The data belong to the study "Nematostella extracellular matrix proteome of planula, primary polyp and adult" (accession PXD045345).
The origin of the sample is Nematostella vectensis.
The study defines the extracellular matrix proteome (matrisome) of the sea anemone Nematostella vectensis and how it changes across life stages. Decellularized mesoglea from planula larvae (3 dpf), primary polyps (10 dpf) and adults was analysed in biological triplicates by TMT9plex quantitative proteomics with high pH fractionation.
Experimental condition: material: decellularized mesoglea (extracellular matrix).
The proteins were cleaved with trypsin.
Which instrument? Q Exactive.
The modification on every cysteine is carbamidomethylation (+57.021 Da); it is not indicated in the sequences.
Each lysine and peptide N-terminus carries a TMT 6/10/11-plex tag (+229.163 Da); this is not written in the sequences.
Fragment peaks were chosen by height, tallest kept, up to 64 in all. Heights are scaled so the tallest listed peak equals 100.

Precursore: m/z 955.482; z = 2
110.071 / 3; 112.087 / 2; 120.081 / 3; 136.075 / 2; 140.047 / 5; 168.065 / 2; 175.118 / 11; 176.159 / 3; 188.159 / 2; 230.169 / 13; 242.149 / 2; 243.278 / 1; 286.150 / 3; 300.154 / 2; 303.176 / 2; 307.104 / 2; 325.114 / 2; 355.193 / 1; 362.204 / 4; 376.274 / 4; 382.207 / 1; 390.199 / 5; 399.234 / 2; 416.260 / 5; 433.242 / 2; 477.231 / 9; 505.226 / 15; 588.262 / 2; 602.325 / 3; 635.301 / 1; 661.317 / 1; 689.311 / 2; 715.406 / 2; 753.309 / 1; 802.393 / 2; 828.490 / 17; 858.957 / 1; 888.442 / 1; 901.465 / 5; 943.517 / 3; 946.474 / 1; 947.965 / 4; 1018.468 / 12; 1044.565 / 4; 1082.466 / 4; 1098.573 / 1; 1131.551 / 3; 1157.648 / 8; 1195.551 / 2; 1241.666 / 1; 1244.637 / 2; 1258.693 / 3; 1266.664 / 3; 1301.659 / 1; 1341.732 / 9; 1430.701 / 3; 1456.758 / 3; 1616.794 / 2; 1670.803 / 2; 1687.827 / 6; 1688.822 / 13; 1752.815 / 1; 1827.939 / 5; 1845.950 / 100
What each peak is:
175.118,y1 +R
303.176,y2 +Q
416.260,y3 +L
602.325,y5 +GE
715.406,y6 +L
828.490,y7 +L
943.517,y8 +D
1044.565,y9 +T
1157.648,y10 +L
1258.693,y11 +T
390.199,b1 +C
505.226,b2 +D
753.309,b4 +M[Oxidation]T
1082.466,b7 +LTD
1195.551,b8 +L
286.150,y2-NH3
399.234,y3-NH3
1241.666,y11-NH3
1341.732,y12-CH4SO
1456.758,y13-CH4SO
588.262,b3-CH4SO
689.311,b4-CH4SO
802.393,b5-CH4SO
1018.468,b7-CH4SO
1131.551,b8-CH4SO
1244.637,b9-CH4SO
1301.659,b10-CH4SO
1430.701,b11-CH4SO
362.204,a1
477.231,a2
946.474,precursor-H2O²⁺
300.154,int LGE
112.087,R-NH3 immonium
230.169,cleaved tag
Putative peptide: CDM[Oxidation]TLTDLLGELQR - 99%
Monoisotopic mass: 1908.9488 Da; Matched intensity: 47%; Cleavages seen: 12 of 13; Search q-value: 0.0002; Protein's organism: Nematostella vectensis; Measured neutral mass: 1908.949 Da; Residues whose order the peaks leave open: G10-E11